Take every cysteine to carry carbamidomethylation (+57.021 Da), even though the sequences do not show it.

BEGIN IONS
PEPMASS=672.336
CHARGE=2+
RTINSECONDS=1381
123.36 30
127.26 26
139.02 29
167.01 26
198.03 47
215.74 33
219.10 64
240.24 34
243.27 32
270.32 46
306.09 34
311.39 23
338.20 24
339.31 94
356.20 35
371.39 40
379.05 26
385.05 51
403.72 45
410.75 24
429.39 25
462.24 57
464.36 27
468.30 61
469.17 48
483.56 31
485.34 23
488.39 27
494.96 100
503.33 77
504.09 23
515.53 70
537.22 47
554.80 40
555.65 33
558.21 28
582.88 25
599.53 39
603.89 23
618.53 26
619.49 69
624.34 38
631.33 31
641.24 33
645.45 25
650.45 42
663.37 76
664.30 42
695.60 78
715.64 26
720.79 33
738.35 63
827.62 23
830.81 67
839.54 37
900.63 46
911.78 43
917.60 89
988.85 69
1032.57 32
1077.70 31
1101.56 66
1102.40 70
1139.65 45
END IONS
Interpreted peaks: {"b_2": 243.27, "b_3-H2O": 338.20, "b_3-NH3": 339.31, "b_3": 356.20, "y_4-H2O": 485.34, "y_9++": 494.96, "y_4": 503.33, "y_5": 631.33, "prec-H2O++": 663.37, "y_7": 830.81, "y_8": 917.60, "y_9": 988.85, "y_10": 1101.56}
Best hit: QNLASAQQEQAR
Est. probability: 0.98
Modifications: none | Calculated monoisotopic mass: 1342.6589 Da | Share of listed intensity explained: 28% | Cleavages seen: 6 of 11 | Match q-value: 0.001 | From protein: DUF3084 domain-containing protein (DR_2133, Q9RSJ1) | Organism: Deinococcus radiodurans | Precursor neutral mass: 1342.657 Da | Residues the ladder does not order: Q1-N2, A6-Q7, E9-R12

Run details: Digested with trypsin. Precursors were fragmented using HCD. Fragment tolerance: 0.5 m/z.